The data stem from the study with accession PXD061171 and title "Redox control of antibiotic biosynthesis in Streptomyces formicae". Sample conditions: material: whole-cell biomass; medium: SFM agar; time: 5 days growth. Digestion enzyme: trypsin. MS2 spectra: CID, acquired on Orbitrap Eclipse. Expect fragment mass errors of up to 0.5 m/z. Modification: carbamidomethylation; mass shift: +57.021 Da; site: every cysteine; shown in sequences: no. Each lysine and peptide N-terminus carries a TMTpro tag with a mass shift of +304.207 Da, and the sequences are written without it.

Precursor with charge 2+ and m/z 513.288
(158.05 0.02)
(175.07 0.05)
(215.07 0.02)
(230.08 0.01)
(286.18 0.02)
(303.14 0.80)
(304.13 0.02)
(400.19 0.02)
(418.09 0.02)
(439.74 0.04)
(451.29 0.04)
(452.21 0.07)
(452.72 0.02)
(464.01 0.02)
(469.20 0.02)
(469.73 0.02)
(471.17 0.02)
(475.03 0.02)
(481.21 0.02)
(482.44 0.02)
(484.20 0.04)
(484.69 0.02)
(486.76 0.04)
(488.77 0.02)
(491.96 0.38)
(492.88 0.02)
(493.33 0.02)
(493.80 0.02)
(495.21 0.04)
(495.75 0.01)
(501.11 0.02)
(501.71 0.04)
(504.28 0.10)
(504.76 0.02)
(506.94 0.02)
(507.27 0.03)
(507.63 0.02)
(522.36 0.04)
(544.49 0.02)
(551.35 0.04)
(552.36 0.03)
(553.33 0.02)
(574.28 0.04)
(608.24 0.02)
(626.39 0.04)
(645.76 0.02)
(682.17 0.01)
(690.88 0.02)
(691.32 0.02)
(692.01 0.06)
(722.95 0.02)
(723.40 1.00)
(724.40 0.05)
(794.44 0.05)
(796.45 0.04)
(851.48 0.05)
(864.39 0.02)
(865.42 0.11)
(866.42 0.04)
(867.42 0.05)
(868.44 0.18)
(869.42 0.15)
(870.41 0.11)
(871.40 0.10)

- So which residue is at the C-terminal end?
  Arginine, i.e. R.

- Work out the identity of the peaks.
  175.07 = y1 | 286.18 = y3-NH3 | 303.14 = y3 | 452.21 = b1 | 504.28 = p-H2O++ | 551.35 = b2 | 574.28 = y6 | 723.40 = b4 | 724.40 = b4 iso1 | 794.44 = b5 | 851.48 = b6

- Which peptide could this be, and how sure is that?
  FVGDAGR
Conf.: 99%
Other candidates: none in contention

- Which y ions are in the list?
  y1, y3 and y6.

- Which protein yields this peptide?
  Transketolase (KY5_1859, A0A291Q5W8), residues 649 to 655.

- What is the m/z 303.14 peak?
  The signal at m/z 303.14 is annotated y3: the last 3 residues (AGR), charge 1+.

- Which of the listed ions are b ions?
  b1, b2, b4, b5 and b6.